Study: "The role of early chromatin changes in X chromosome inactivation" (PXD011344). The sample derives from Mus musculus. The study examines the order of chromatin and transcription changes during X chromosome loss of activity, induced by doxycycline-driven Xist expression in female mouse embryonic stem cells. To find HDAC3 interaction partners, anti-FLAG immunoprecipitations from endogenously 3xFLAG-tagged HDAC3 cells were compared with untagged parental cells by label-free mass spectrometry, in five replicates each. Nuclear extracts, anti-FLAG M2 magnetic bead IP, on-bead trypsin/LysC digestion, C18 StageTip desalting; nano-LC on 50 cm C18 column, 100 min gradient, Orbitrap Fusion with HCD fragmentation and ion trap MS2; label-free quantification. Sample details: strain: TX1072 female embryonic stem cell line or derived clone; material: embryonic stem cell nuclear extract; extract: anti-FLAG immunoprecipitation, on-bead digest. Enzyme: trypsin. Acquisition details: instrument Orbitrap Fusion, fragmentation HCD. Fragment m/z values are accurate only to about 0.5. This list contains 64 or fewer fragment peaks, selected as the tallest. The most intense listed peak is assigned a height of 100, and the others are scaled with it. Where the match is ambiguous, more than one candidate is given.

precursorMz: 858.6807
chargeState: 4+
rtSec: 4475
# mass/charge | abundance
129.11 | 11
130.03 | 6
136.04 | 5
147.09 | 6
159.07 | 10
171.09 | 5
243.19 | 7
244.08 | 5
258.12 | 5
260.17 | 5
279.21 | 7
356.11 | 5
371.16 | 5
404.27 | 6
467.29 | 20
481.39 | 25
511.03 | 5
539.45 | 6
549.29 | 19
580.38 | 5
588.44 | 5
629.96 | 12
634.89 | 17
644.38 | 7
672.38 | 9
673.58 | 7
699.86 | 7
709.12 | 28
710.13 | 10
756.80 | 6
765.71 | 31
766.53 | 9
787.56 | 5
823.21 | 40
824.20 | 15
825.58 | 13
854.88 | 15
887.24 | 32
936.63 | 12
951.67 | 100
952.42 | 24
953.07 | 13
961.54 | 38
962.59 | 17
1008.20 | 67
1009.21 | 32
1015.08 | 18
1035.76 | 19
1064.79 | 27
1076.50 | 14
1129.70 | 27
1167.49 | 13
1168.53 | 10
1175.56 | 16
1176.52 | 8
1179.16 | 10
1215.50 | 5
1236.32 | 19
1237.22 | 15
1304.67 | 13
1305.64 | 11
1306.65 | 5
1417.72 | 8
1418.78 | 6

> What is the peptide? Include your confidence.
ERRDNYVPEVSALDQEIIEVDPDTKEMLK
Conf.: 99%
Alternatives: none

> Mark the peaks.
147.09 is y1, 260.17 is y2, 961.54 is y8, 481.39 is y8^2, 1076.50 is y9, 1175.56 is y10, 588.44 is y10^2, 1304.67 is y11, 1417.72 is y12, 279.21 is b4^2, 467.29 is b7^2, 580.38 is b9^2, 629.96 is b10^2, 709.12 is b12^2, 765.71 is b13^2, 823.21 is b14^2, 549.29 is b14^3, 887.24 is b15^2, 951.67 is b16^2, 1008.20 is b17^2, 672.38 is b17^3, 1064.79 is b18^2, 1236.32 is b21^2, 129.11 is y1-H2O, 243.19 is y2-NH3, 258.12 is a2, 136.04 is imm Y, 962.59 is y8 M+1, 1176.52 is y10 M+1, 1305.64 is y11 M+1, 1418.78 is y12 M+1